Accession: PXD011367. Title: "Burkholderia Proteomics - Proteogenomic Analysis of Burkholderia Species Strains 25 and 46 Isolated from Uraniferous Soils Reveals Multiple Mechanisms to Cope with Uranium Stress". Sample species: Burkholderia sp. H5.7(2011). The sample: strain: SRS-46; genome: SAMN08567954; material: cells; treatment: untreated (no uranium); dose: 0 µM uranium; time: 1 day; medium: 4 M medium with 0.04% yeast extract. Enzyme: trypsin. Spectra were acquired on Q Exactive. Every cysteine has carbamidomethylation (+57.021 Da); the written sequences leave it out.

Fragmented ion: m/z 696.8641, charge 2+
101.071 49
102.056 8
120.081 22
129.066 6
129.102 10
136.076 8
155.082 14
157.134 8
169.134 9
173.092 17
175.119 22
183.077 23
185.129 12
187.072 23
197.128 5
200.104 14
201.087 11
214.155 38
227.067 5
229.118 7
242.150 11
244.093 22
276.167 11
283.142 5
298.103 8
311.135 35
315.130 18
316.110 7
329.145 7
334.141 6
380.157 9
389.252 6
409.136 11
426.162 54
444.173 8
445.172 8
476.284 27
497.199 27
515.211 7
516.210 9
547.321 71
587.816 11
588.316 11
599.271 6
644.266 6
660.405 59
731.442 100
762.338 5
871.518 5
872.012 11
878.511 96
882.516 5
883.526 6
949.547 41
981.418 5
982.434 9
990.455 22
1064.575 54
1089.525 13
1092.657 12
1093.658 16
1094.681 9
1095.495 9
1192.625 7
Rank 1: EAQDAFAIASLTR, 99%
Mods: none; Elemental formula: C60H97N17O21; Mass error: +6.6 ppm; Neutral mass: 1391.714 Da; Residues whose order the peaks leave open: E1-A2
Annotated peaks: 731.442 [y(7)]; 878.511 [y(8)]; 547.321 [y(5)]; 660.405 [y(6)]; 1064.575 [y(10)]; 426.162 [b(4)-H2O]; 101.071 [immonium Q]; 949.547 [y(9)]; 311.135 [b(3)-H2O]; 476.284 [y(4)]; 497.199 [b(5)-H2O]; 183.077 [b(2)-H2O]; 187.072 [internal DA]; 120.081 [immonium F]; 175.119 [y(1)]; 244.093 [internal QD]; 315.130 [internal AQD]; 173.092 [a(2)]; 200.104 [internal AQ]; 185.129 [internal AI]; 276.167 [y(2)]; 201.087 [b(2)]; 588.316 [y(11)-H2O(2+) 13C]; 587.816 [y(11)-H2O(2+)]; 157.134 [internal AI-CO]; 102.056 [a(1)]; 444.173 [b(4)]; 1192.625 [y(11)]; 515.211 [b(5)]; 329.145 [b(3)]; 644.266 [b(6)-H2O]; 389.252 [y(3)]; 334.141 [internal DAF]